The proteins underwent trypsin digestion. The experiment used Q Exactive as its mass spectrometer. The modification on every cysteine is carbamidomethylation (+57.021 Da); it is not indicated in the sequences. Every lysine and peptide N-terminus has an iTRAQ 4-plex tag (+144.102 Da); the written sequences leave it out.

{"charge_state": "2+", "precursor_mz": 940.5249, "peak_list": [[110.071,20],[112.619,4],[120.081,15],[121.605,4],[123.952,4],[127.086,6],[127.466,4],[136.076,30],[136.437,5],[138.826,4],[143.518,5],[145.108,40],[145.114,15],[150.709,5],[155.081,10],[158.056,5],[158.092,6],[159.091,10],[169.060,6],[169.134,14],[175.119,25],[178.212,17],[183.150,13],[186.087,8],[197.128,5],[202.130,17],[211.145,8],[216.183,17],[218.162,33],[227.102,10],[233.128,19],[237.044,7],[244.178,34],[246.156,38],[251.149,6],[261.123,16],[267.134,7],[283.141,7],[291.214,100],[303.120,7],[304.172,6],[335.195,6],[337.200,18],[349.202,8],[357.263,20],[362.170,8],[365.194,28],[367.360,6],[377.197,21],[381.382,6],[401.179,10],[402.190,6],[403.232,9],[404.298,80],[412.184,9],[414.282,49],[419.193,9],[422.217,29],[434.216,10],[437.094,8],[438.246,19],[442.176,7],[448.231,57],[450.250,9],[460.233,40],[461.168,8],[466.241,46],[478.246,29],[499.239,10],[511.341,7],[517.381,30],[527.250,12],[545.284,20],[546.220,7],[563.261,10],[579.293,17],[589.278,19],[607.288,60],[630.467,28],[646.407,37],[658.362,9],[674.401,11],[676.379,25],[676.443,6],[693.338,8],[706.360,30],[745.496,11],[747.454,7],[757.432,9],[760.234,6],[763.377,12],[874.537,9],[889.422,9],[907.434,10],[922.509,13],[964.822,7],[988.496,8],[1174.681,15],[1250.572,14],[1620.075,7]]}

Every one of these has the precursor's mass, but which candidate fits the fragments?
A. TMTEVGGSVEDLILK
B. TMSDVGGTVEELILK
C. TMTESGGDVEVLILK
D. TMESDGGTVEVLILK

TMTEVGGSVEDLILK (A). b and y ions matched to peaks: 15 for A, 7 for B, 9 for C and 7 for D.

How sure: 90%
Peak identities:
291.214: y1
404.298: y2
517.381: y3
630.467: y4
745.496: y5
874.537: y6
1174.681: y10
246.156: b1
377.197: b2
478.246: b3
607.288: b4
706.360: b5
763.377: b6
907.434: b8
1250.572: b11
460.233: b3-H2O
589.278: b4-H2O
889.422: b8-H2O
988.496: b9-H2O
218.162: a1
349.202: a2
450.250: a3
579.293: a4
145.108: intact tag